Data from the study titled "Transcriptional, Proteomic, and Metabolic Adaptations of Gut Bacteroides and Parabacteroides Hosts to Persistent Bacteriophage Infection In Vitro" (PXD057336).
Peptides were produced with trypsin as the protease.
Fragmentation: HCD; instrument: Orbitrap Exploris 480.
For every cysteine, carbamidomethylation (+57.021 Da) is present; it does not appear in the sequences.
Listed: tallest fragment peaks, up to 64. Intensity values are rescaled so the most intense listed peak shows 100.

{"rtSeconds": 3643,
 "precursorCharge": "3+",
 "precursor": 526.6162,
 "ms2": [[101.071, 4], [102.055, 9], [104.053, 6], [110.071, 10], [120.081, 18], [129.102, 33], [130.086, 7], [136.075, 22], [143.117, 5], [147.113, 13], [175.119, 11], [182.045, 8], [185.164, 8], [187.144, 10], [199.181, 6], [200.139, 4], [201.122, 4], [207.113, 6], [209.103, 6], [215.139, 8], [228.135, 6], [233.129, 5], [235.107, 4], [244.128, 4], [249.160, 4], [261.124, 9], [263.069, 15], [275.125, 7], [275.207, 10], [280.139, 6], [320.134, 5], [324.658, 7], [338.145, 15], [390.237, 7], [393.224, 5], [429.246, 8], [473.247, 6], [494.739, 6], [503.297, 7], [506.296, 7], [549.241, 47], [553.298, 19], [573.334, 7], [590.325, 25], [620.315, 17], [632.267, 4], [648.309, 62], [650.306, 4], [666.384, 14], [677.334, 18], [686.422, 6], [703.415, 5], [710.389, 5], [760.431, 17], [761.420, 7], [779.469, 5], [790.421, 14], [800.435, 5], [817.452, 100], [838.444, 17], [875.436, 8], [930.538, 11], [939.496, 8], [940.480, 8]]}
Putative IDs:
* HAEPNVIGGLSNTLR (confidence 99%)
PTMs: none
Molecular formula: C67H112N22O22
Intensity explained: 52%
Bond coverage: 10 of 14
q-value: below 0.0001
Identified fragments: imm. E = 102.055, imm. H = 110.071, y1+ = 175.119, TL-CO internal = 187.144, LS internal = 201.122, b2+ = 209.103, TL internal = 215.139, IGG internal = 228.135, b5++ = 275.125, b3-H2O+ = 320.134, b6++ = 324.658, b3+ = 338.145, y4+ = 503.297, y10-H2O++ = 506.296, b5+ = 549.241, y5+ = 590.325, a6+ = 620.315, b6+ = 648.309, y6+ = 703.415, y7+ = 760.431, y8+ = 817.452, b9+ = 875.436, y9+ = 930.538
Further peaks fit a co-eluting peptide: M(ox)ECEMEKPYILIYDKK [z=4] - y1+ = 147.113, y2+ = 275.207, y3+ = 390.237, y4+ = 553.298, y5+ = 666.384, y6+ = 779.469